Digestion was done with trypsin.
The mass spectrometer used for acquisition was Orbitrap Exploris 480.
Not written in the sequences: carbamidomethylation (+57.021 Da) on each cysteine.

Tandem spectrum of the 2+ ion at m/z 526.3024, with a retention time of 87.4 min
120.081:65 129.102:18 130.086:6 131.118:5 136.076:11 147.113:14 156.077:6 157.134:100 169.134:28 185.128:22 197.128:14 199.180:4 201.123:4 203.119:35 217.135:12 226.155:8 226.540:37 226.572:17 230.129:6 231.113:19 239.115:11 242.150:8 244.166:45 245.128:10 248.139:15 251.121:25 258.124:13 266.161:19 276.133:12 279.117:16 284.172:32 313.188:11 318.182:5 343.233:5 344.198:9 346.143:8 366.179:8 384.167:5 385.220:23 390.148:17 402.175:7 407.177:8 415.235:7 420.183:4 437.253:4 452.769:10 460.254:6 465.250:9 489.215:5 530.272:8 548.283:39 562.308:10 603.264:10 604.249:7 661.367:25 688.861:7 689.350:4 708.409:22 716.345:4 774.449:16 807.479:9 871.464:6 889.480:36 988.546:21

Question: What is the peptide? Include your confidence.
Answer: FPVFAFVPK
Posterior probability: 0.99

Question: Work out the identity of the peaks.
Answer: imm. F = 120.081 | y1-H2O = 129.102 | y1-NH3 = 130.086 | y1 = 147.113 | a2 = 217.135 | y2-H2O = 226.155 | y2 = 244.166 | b2 = 245.128 | internal VFA = 318.182 | y3 = 343.233 | b3 = 344.198 | internal FAF = 366.179 | internal PVFA = 415.235 | y8²⁺ = 452.769 | internal VFAF = 465.250 | b5 = 562.308 | y6 = 708.409 | y7 = 807.479
Probably mixed in: ALQFMVDLIYTHK [z=3] - b2 = 185.128 | y2 = 284.172 | b3 = 313.188 | y3 = 385.220 | b4 = 460.254 | y4 = 548.283 | y5 = 661.367 | y6 = 774.449 | y7 = 889.480 | y8 = 988.546